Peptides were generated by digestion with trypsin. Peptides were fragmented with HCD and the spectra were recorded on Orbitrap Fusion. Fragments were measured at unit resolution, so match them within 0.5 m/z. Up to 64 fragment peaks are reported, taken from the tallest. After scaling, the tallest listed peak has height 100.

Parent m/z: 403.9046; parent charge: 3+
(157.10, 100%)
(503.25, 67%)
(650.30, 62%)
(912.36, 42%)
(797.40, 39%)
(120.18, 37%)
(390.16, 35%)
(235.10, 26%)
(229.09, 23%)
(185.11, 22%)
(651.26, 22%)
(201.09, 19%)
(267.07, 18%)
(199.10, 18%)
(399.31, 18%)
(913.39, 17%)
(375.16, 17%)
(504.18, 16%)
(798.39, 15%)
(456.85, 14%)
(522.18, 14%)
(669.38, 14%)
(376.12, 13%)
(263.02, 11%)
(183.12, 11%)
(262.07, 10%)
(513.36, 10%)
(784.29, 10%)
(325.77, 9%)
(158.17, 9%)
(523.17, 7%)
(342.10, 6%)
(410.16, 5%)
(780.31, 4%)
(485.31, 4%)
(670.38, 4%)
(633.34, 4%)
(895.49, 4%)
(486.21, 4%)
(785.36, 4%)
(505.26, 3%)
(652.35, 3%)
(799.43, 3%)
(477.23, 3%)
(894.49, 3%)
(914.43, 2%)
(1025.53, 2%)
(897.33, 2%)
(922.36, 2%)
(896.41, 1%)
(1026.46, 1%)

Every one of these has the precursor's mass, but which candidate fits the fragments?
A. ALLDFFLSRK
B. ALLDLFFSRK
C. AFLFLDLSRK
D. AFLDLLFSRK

A

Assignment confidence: confident
Peak identities:
mz,ion
390.16,y3
503.25,y4
650.30,y5
325.77,y5^2
797.40,y6
399.31,y6^2
912.36,y7
456.85,y7^2
1025.53,y8
513.36,y8^2
185.11,b2
485.31,y4-18
633.34,y5-17
780.31,y6-17
894.49,y7-18
895.49,y7-17
157.10,a2
120.18,imm F
504.18,y4 iso1
651.26,y5 iso1
798.39,y6 iso1
896.41,y7-17 iso1
913.39,y7 iso1
1026.46,y8 iso1